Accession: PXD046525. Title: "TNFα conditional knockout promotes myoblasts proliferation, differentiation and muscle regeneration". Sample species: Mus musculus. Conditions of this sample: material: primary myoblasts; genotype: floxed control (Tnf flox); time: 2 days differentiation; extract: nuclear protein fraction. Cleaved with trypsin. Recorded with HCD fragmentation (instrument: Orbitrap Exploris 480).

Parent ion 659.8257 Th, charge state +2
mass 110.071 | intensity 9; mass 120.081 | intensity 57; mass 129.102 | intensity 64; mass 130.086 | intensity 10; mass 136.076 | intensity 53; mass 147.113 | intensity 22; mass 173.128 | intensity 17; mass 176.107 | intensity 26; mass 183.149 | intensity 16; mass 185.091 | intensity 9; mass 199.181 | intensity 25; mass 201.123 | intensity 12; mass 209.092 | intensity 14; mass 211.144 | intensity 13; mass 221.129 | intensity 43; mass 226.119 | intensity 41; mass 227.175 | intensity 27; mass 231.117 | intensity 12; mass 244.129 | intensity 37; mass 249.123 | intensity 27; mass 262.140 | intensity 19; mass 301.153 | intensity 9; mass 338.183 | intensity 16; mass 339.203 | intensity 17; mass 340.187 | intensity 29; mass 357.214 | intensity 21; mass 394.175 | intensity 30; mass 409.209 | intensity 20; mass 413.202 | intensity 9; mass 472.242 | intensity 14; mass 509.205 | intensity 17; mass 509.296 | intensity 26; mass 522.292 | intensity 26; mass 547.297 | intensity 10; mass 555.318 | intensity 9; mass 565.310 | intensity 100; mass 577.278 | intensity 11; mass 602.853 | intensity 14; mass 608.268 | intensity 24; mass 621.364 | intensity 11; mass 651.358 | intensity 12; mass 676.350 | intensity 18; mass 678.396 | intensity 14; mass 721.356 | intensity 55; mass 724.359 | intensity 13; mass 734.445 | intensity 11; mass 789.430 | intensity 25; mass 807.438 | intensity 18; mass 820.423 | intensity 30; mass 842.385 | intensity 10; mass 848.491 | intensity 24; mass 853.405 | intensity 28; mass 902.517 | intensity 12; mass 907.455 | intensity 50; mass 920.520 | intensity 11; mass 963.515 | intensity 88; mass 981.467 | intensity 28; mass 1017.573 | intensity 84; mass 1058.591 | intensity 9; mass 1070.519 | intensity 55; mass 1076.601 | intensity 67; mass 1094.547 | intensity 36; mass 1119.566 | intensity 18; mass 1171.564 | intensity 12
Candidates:
- FTYSVLVDGCSK	99%
Precursor error: +7.1 ppm | Cleavages seen: 9 of 11 | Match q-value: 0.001 | Source protein: Collagen alpha-2(I) chain (Col1a2, Q01149) | Organism: Mus musculus
Assigned peaks:
mass 110.071 | intensity 9 | assignment unassigned; mass 120.081 | intensity 57 | assignment Imm-F; mass 129.102 | intensity 64 | assignment y_1-H2O; mass 130.086 | intensity 10 | assignment y_1-NH3; mass 136.076 | intensity 53 | assignment Imm-Y; mass 147.113 | intensity 22 | assignment y_1; mass 173.128 | intensity 17 | assignment unassigned; mass 176.107 | intensity 26 | assignment unassigned; mass 183.149 | intensity 16 | assignment unassigned; mass 185.091 | intensity 9 | assignment unassigned; mass 199.181 | intensity 25 | assignment unassigned; mass 201.123 | intensity 12 | assignment unassigned; mass 209.092 | intensity 14 | assignment unassigned; mass 211.144 | intensity 13 | assignment unassigned; mass 221.129 | intensity 43 | assignment a_2; mass 226.119 | intensity 41 | assignment unassigned; mass 227.175 | intensity 27 | assignment unassigned; mass 231.117 | intensity 12 | assignment unassigned; mass 244.129 | intensity 37 | assignment unassigned; mass 249.123 | intensity 27 | assignment b_2; mass 262.140 | intensity 19 | assignment unassigned; mass 301.153 | intensity 9 | assignment unassigned; mass 338.183 | intensity 16 | assignment unassigned; mass 339.203 | intensity 17 | assignment unassigned; mass 340.187 | intensity 29 | assignment unassigned; mass 357.214 | intensity 21 | assignment unassigned; mass 394.175 | intensity 30 | assignment y_4; mass 409.209 | intensity 20 | assignment unassigned; mass 413.202 | intensity 9 | assignment unassigned; mass 472.242 | intensity 14 | assignment unassigned; mass 509.205 | intensity 17 | assignment y_5; mass 509.296 | intensity 26 | assignment unassigned; mass 522.292 | intensity 26 | assignment unassigned; mass 547.297 | intensity 10 | assignment unassigned; mass 555.318 | intensity 9 | assignment unassigned; mass 565.310 | intensity 100 | assignment unassigned; mass 577.278 | intensity 11 | assignment y_11-H2O++; mass 602.853 | intensity 14 | assignment unassigned; mass 608.268 | intensity 24 | assignment y_6; mass 621.364 | intensity 11 | assignment unassigned; mass 651.358 | intensity 12 | assignment unassigned; mass 676.350 | intensity 18 | assignment unassigned; mass 678.396 | intensity 14 | assignment unassigned; mass 721.356 | intensity 55 | assignment y_7; mass 724.359 | intensity 13 | assignment unassigned; mass 734.445 | intensity 11 | assignment unassigned; mass 789.430 | intensity 25 | assignment unassigned; mass 807.438 | intensity 18 | assignment unassigned; mass 820.423 | intensity 30 | assignment y_8; mass 842.385 | intensity 10 | assignment unassigned; mass 848.491 | intensity 24 | assignment unassigned; mass 853.405 | intensity 28 | assignment unassigned; mass 902.517 | intensity 12 | assignment unassigned; mass 907.455 | intensity 50 | assignment y_9; mass 920.520 | intensity 11 | assignment unassigned; mass 963.515 | intensity 88 | assignment unassigned; mass 981.467 | intensity 28 | assignment unassigned; mass 1017.573 | intensity 84 | assignment unassigned; mass 1058.591 | intensity 9 | assignment unassigned; mass 1070.519 | intensity 55 | assignment y_10; mass 1076.601 | intensity 67 | assignment unassigned; mass 1094.547 | intensity 36 | assignment unassigned; mass 1119.566 | intensity 18 | assignment unassigned; mass 1171.564 | intensity 12 | assignment y_11